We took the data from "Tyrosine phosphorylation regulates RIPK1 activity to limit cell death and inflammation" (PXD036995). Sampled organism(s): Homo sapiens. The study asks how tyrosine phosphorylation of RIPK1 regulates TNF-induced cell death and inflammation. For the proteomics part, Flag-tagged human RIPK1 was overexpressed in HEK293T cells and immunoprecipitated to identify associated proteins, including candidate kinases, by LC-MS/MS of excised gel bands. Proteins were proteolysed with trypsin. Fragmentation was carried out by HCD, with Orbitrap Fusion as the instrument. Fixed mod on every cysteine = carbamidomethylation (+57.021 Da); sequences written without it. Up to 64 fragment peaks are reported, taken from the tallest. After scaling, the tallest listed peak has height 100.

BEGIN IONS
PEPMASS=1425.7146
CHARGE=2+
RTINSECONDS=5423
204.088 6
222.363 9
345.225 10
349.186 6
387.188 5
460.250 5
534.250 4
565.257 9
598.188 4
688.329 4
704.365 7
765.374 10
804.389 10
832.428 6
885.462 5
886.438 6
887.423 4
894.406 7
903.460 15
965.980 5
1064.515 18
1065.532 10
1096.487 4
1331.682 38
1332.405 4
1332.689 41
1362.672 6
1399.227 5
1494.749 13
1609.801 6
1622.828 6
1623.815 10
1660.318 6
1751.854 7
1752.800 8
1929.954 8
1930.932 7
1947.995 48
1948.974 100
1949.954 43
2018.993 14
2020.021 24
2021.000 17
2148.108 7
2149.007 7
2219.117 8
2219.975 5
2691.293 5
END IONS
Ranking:
#1 VSGELFAQAPVEQYPGIAVETVTDSSR [fairly confident]
Modifications: none
Molecular formula: C125H196N32O44
Precursor mass error: +2.2 ppm
Cleavages seen: 12 of 26
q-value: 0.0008
Taxon: Homo sapiens
Order not shown by the fragments: V1-A7, P10-V11, P15-I17, A18-V19, T21-V22, T23-D24, S25-R27
Identified fragments: 349.186 y3, 565.257 y5, 765.374 y7, 894.406 y8, 1064.515 y10, 1331.682 y13, 1494.749 y14, 1622.828 y15, 1751.854 y16, 1947.995 y18, 2018.993 y19, 704.365 b7, 832.428 b8, 903.460 b9, 1929.954 y18-H2O, 1930.932 y18-NH3, 965.980 y18-NH3++, 1065.532 y20-NH3++, 885.462 b9-H2O, 886.438 b9-NH3, 387.188 internal SGEL, 1332.689 y13 iso1